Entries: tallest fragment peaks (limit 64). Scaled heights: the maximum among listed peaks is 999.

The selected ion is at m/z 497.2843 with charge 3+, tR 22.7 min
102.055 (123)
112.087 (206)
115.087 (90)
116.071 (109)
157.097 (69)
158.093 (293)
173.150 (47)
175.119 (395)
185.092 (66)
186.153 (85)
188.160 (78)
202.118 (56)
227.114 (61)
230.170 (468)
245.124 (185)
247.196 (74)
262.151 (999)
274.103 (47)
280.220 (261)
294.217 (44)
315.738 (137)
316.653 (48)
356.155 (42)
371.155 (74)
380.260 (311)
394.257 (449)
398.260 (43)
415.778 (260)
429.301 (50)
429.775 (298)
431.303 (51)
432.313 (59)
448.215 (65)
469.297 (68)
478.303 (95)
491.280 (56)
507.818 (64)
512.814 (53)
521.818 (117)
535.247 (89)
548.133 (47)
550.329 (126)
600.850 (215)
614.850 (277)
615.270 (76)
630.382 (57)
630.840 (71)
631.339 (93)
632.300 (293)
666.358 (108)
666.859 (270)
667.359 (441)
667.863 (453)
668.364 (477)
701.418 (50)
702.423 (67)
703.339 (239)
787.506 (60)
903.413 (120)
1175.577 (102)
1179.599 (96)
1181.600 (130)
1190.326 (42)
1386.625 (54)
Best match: (+229.16)-K(+229.16)AEAPSGESR - 0.99
Modifications: a TMT 6/10/11-plex tag on the N-terminus and a TMT 6/10/11-plex tag on K1; Precursor mass error: +0.6 ppm; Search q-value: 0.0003; Protein match: Eukaryotic translation initiation factor 3 subunit C (EIF3C, G1U971); Position in protein: 200-209; Neutral mass: 1488.831 Da; Residues the ladder does not order: A2-E3
Identified fragments:
102.055 → imm(E)
112.087 → imm(R-NH3)
157.097 → int(PS-CO)
158.093 → y1-NH3
175.119 → y1
185.092 → int(PS)
230.170 → cleaved tag
245.124 → y2-NH3
262.151 → y2
274.103 → int(SGE)
294.217 → b1++
316.653 → y6++
371.155 → int(PSGE)
394.257 → b3++
429.775 → b4++
448.215 → y4
469.297 → b5-H2O++
478.303 → b5++
491.280 → p-H2O+++
512.814 → b6-H2O++
521.818 → b6++
535.247 → y5
550.329 → b7++
614.850 → b8++
615.270 → y6-NH3
632.300 → y6
703.339 → y7
787.506 → b3
903.413 → y9

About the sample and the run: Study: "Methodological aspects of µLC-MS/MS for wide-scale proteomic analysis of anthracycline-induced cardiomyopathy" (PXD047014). Sample source (organism): Oryctolagus cuniculus. LV myocardium lysed in SDC/urea, TCEP/MMTS, acetone precipitation, Lys-C/trypsin digestion, TMT 10-plex labelling and pooling, high-pH reversed-phase fractionation, microflow (HALO C18, 1 mm) or nanoflow LC on Q Exactive Plus, positive mode MS2. Sample conditions: strain: New Zealand White; material: left ventricular myocardium; tmt channels: daunorubicin-treated and saline control, 3 animals each. The proteins had been digested by trypsin. How were the ions fragmented? By HCD.